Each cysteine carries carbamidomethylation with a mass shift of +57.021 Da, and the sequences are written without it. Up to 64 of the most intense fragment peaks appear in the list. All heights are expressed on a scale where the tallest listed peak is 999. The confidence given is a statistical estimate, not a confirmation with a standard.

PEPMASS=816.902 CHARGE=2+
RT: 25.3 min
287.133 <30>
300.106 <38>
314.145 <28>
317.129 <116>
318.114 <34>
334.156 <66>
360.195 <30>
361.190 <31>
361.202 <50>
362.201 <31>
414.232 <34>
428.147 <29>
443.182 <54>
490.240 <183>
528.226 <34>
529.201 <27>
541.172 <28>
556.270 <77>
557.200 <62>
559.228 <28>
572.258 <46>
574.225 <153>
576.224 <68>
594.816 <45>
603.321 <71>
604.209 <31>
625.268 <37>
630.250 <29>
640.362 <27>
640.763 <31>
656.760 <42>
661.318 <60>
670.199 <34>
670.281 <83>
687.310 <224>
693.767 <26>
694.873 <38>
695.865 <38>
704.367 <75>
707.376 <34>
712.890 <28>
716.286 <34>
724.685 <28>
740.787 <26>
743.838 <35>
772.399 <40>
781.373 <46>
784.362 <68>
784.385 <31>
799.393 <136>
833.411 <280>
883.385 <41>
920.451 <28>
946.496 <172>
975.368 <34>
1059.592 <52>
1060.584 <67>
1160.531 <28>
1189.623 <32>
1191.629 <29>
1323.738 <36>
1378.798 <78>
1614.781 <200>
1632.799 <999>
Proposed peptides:
1. MNAQELIETLEWR - very strong
Modified residues: none
Monoisotopic mass: 1631.7977 Da
Intensity explained: 55%
Bonds covered: 9 of 12
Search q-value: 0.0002
From protein: Nitroreductase (Amuc_1440, B2UKY9)
Location: 3-15
Species: Akkermansia muciniphila
Measured neutral mass: 1631.789 Da
Order not shown by the fragments: M1-A3, W12-R13
Peak identities:
- y2, 361.202
- y3, 490.240
- y4, 603.321
- y5, 704.367
- y6, 833.411
- y7, 946.496
- y8, 1059.592
- y9++, 594.816
- b3, 317.129
- b5, 574.225
- b6, 687.310
- b3-NH3, 300.106
- b5-NH3, 557.200
- b6-NH3, 670.281
- precursor, 1632.799
- NAQ internal, 314.145

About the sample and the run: Species sampled: Akkermansia muciniphila ATCC BAA-835. Recorded for this sample: strain: ATCC BAA-835; treatment: monoculture; medium: BHI base medium; material: cell pellet; time: 24 h. Cleaved with trypsin. Instrument used: timsTOF Pro.